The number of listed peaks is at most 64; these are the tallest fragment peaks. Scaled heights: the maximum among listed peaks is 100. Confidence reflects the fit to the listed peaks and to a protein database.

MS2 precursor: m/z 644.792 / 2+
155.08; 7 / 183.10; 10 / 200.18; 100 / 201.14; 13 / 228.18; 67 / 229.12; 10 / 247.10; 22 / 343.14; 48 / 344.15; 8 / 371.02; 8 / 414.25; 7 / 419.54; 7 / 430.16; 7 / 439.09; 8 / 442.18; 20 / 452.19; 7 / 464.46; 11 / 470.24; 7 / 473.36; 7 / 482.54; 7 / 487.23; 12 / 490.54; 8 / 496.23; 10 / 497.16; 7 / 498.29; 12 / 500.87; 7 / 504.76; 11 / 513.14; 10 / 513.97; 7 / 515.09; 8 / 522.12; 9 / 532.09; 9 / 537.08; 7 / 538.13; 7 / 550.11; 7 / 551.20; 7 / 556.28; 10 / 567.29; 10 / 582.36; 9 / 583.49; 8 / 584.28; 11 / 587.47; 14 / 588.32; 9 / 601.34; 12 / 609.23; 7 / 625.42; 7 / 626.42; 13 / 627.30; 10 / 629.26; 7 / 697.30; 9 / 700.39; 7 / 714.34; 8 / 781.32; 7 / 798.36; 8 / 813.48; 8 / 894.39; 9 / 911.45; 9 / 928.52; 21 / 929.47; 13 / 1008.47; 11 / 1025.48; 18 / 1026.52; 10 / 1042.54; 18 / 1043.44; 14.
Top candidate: NIDVNSNNGNID
How sure: confident, 99%
Modifications: none; Elemental formula: C50H81N17O23; Intensity explained: 53%; Bond coverage: 7 of 11; Measured neutral mass: 1287.569 Da
What each peak is: 247.10 y2, 532.09 y5, 228.18 b2, 343.14 b3, 442.18 b4, 556.28 b5, 928.52 b9, 1042.54 b10, 515.09 y5-NH3, 629.26 y6-NH3, 538.13 b5-H2O, 625.42 b6-H2O, 626.42 b6-NH3, 911.45 b9-NH3, 1025.48 b10-NH3, 200.18 a2, 414.25 a4, 929.47 b9 M+1, 1026.52 b10-NH3 M+1, 1043.44 b10 M+1

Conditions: Conditions of this sample: organism: Ruminiclostridium cellulolyticum + Desulfovibrio vulgaris + Methanospirillum hungatei + Methanosaeta concilii; strain: H10 + Hildenborough + JF-1 + GP6; material: cells (quad-culture cell pellet); medium: modified VM medium with 10 g/L cellulose. Protease for the digest: trypsin. The spectra come from LTQ Orbitrap Elite, and fragmentation was by HCD. Low-resolution MS/MS; allow 0.5 m/z on fragment masses.